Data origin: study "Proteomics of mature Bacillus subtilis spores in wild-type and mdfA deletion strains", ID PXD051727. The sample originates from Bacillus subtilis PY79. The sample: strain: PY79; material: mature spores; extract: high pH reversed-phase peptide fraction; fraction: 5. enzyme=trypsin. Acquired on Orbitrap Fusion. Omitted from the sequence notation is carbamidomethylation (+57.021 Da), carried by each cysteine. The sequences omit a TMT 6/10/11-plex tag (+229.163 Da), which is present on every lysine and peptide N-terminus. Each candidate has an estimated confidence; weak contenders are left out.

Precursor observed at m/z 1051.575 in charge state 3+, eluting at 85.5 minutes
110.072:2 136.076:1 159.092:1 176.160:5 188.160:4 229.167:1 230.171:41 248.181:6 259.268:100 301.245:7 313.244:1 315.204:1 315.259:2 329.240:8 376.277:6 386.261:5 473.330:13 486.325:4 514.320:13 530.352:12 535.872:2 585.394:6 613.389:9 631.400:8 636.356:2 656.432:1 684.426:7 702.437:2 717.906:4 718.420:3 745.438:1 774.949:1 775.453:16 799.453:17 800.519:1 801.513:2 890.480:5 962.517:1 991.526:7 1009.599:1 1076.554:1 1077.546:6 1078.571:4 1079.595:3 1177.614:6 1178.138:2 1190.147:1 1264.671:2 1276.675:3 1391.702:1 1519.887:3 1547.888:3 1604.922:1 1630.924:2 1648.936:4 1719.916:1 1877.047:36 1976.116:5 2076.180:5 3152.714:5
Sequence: VGQVAN(+0.98)YDKLTLDVWTDGSTGPK
Confidence: 0.99
Elemental formula: C133[13C]12H229N30[15N]3O44 | Monoisotopic mass: 3151.7010 Da | Intensity explained: 65% | Bond coverage: 21 of 22 | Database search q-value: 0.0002 | Protein's organism: Bacillus subtilis | Neutral mass: 3151.703 Da | Order not shown by the fragments: G18-S19
Peak annotations:
110.072 2 none
136.076 1 imm Y
159.092 1 imm W
176.160 5 none
188.160 4 none
229.167 1 none
230.171 41 intact tag
248.181 6 none
259.268 100 none
301.245 7 a1
313.244 1 none
315.204 1 none
315.259 2 none
329.240 8 b1
376.277 6 y1
386.261 5 b2
473.330 13 y2
486.325 4 a3
514.320 13 b3
530.352 12 y3
535.872 2 none
585.394 6 a4
613.389 9 b4
631.400 8 y4
636.356 2 YDK internal
656.432 1 a5
684.426 7 b5
702.437 2 none
717.906 4 b9^2
718.420 3 none
745.438 1 none
774.949 1 none
775.453 16 y6
799.453 17 b6
800.519 1 none
801.513 2 none
890.480 5 y7
962.517 1 b7
991.526 7 y8
1009.599 1 none
1076.554 1 none
1077.546 6 b8
1078.571 4 none
1079.595 3 none
1177.614 6 y9
1178.138 2 none
1190.147 1 none
1264.671 2 none
1276.675 3 y10
1391.702 1 y11
1519.887 3 a10
1547.888 3 b10
1604.922 1 none
1630.924 2 b11-18
1648.936 4 b11
1719.916 1 none
1877.047 36 b13
1976.116 5 b14
2076.180 5 y15
3152.714 5 precursor